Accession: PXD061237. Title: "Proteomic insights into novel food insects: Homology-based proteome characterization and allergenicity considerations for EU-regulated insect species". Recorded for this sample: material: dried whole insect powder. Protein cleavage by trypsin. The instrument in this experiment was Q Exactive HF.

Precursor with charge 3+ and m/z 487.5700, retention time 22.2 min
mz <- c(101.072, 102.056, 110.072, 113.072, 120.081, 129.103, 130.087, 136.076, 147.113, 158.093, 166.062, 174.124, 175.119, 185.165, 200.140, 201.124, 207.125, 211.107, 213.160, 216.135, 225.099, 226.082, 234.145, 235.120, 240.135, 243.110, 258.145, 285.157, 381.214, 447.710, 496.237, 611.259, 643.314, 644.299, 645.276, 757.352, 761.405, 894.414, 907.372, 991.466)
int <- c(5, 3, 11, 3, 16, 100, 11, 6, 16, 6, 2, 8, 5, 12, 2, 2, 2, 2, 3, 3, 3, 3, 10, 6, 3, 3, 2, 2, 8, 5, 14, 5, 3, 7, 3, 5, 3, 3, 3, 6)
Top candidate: [+57.0215]-VQNAPHNFDFSK
Probability: 75%
Runners-up: anything else (25%)
Measured neutral mass: 1459.688 Da
Fragment annotation:
| m/z | ion |
|---|---|
| 129.103 | a1 |
| 120.081 | F immonium |
| 147.113 | y1 |
| 496.237 | y4 |
| 110.072 | H immonium |
| 130.087 | y1-NH3 |
| 234.145 | y2 |
| 381.214 | y3 |
| 644.299 | y11-NH3 2+ |
| 235.120 | int(PH) |
| 991.466 | y8 |
| 757.352 | y6 |
| 447.710 | y7 2+ |
| 611.259 | int(PHNFD) |
| 101.072 | Q immonium |
| 216.135 | y2-H2O |
| 894.414 | y7 |
| 243.110 | int(QN) |
| 643.314 | y5 |
| 285.157 | b2 |
| 207.125 | int(PH-CO) |